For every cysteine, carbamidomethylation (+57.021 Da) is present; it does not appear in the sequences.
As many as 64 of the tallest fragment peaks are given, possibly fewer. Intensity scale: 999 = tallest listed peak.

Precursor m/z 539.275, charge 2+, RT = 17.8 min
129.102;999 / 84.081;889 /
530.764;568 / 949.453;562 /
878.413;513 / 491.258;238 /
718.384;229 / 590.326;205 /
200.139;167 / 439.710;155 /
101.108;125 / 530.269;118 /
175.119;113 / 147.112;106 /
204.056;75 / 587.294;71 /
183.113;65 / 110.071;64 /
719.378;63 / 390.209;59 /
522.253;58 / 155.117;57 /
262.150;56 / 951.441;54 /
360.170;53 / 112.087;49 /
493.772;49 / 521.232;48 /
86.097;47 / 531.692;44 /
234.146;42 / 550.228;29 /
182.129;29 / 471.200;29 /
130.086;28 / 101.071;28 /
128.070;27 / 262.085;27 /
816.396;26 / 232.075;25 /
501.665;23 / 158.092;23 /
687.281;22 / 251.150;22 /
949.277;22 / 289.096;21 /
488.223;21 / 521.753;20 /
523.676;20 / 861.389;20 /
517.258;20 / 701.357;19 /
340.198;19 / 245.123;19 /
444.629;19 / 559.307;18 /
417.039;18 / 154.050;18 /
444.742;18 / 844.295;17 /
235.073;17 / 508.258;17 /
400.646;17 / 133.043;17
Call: KACQVTQSR
Conf.: 0.99
Elemental formula: C42H76N16O15S | Theoretical neutral mass: 1076.5397 Da | Explained intensity: 68% | Bond coverage: 8 of 8 | Organism: Homo sapiens | Observed mass: 1076.535 Da | Order not shown by the fragments: none
Fragment annotation: 84.081 (immonium K-17), 101.071 (immonium Q), 101.108 (a1), 112.087 (immonium R-17), 133.043 (immonium C(cam)), 158.092 (y1-17), 175.119 (y1), 182.129 (b2-18), 183.113 (b2-17), 200.139 (b2), 232.075 (internal-AC), 245.123 (y2-17), 262.150 (y2), 289.096 (internal-CQ), 360.170 (b3), 390.209 (y3), 439.710 (y7(2+)), 471.200 (b4-17), 488.223 (b4), 491.258 (y4), 530.269 (precursor-18(2+)), 530.764 (precursor-17(2+)), 587.294 (b5), 590.326 (y5), 701.357 (y6-17), 718.384 (y6), 816.396 (b7), 861.389 (y7-17), 878.413 (y7), 949.453 (y8)

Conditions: Taxon: Homo sapiens. The study asks whether the DNA methyltransferase inhibitor decitabine (5-aza-2'-deoxycytidine) induces presentation of new HLA peptides, especially from cancer/testis antigens, in three human glioblastoma cell lines. HLA peptidomes of treated and untreated cells were analysed by LC-MS/MS alongside transcriptomes and proteomes. Conditions of this sample: material: glioblastoma cell line cells. The peptide ions were fragmented by HCD.